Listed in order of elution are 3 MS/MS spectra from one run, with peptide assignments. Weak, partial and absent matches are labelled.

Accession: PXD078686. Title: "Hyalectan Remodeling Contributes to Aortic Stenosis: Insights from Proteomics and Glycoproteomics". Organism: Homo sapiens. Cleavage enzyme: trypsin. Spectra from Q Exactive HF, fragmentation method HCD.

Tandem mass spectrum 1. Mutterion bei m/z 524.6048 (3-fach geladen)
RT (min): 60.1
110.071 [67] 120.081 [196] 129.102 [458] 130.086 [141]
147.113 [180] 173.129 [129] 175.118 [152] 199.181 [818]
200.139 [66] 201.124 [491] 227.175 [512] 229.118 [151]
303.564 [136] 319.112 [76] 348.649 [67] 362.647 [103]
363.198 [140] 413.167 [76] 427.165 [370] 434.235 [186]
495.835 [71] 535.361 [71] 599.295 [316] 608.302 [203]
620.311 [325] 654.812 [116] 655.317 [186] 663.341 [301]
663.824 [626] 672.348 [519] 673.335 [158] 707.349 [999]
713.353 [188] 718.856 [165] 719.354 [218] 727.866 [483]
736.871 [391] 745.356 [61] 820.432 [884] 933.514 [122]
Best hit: VESLQEEIAFLKK and a calcium ion in place of two protons (+37.947 Da), position not fixed by the fragments
Match confidence: about even, 40%
Peak assignments:
110.071 [67](unknown) 120.081 [196](imm(F)) 129.102 [458](y1-H2O) 130.086 [141](y1-NH3)
147.113 [180](y1) 173.129 [129](unknown) 175.118 [152](unknown) 199.181 [818](unknown)
200.139 [66](unknown) 201.124 [491](a2) 227.175 [512](unknown) 229.118 [151](b2)
303.564 [136](unknown) 319.112 [76](unknown) 348.649 [67](unknown) 362.647 [103](unknown)
363.198 [140](unknown) 413.167 [76](unknown) 427.165 [370](unknown) 434.235 [186](unknown)
495.835 [71](unknown) 535.361 [71](y4) 599.295 [316](unknown) 608.302 [203](unknown)
620.311 [325](unknown) 654.812 [116](unknown) 655.317 [186](unknown) 663.341 [301](y11-H2O^2)
663.824 [626](unknown) 672.348 [519](y11^2) 673.335 [158](unknown) 707.349 [999](unknown)
713.353 [188](b12^2) 718.856 [165](unknown) 719.354 [218](unknown) 727.866 [483](y12-H2O^2)
736.871 [391](y12^2) 745.356 [61](unknown) 820.432 [884](unknown) 933.514 [122](unknown)

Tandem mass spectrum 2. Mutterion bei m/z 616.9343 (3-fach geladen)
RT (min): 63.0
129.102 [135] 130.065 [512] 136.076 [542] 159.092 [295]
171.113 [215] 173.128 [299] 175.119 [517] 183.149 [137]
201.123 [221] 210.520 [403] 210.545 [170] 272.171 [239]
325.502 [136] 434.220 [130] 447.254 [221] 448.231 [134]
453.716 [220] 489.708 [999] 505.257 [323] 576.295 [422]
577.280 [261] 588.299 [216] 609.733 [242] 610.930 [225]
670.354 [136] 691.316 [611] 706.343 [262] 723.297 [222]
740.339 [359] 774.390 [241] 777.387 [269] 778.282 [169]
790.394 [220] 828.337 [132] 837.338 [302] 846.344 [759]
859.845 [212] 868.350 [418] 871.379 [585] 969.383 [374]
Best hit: ISETSLPPDMYEC[Carbamidomethyl]LR, carrying a potassium ion in place of a proton (+37.956 Da) at an undetermined site
Match confidence: highly likely, 90%
Peak assignments:
129.102 [135](unknown) 130.065 [512](unknown) 136.076 [542](imm(Y)) 159.092 [295](unknown)
171.113 [215](unknown) 173.128 [299](a2) 175.119 [517](y1) 183.149 [137](unknown)
201.123 [221](b2) 210.520 [403](unknown) 210.545 [170](unknown) 272.171 [239](unknown)
325.502 [136](unknown) 434.220 [130](unknown) 447.254 [221](unknown) 448.231 [134](y3)
453.716 [220](unknown) 489.708 [999](unknown) 505.257 [323](unknown) 576.295 [422](unknown)
577.280 [261](y4) 588.299 [216](unknown) 609.733 [242](y9^2) 610.930 [225](precursor-H2O^3)
670.354 [136](unknown) 691.316 [611](unknown) 706.343 [262](unknown) 723.297 [222](unknown)
740.339 [359](y5) 774.390 [241](unknown) 777.387 [269](unknown) 778.282 [169](unknown)
790.394 [220](unknown) 828.337 [132](unknown) 837.338 [302](unknown) 846.344 [759](unknown)
859.845 [212](y14-NH3^2) 868.350 [418](y14^2) 871.379 [585](y6) 969.383 [374](unknown)

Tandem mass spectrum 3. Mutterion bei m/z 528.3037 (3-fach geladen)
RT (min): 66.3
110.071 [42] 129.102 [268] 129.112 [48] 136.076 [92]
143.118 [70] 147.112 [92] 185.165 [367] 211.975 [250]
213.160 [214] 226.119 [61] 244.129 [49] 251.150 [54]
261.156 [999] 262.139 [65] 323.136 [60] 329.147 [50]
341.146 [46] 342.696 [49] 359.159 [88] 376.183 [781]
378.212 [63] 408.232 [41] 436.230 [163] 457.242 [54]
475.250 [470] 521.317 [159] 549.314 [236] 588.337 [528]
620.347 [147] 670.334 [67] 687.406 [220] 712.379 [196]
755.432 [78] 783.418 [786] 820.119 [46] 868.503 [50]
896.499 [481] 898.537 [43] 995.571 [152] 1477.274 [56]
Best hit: GLQHLYALVLVN[Deamidated]NK
Match confidence: highly likely, 90%
Competing matches: GLQHLYALVLVNN[Deamidated]K (less likely, 10%)
Positional isomers that this scan does not fully resolve.
Peak assignments for the leading candidate:
110.071 [42](imm(H)) 129.102 [268](y1-H2O) 129.112 [48](unknown) 136.076 [92](imm(Y))
143.118 [70](a2) 147.112 [92](y1) 185.165 [367](internal LV-CO) 211.975 [250](unknown)
213.160 [214](internal LV) 226.119 [61](unknown) 244.129 [49](y2-NH3) 251.150 [54](internal HL)
261.156 [999](y2) 262.139 [65](unknown) 323.136 [60](unknown) 329.147 [50](internal VN[Deamidated]N)
341.146 [46](unknown) 342.696 [49](unknown) 359.159 [88](y3-NH3) 376.183 [781](y3)
378.212 [63](unknown) 408.232 [41](unknown) 436.230 [163](b4) 457.242 [54](y4-H2O)
475.250 [470](y4) 521.317 [159](a5) 549.314 [236](b5) 588.337 [528](y5)
620.347 [147](unknown) 670.334 [67](unknown) 687.406 [220](y6) 712.379 [196](b6)
755.432 [78](unknown) 783.418 [786](b7) 820.119 [46](unknown) 868.503 [50](a8)
896.499 [481](b8) 898.537 [43](unknown) 995.571 [152](b9) 1477.274 [56](unknown)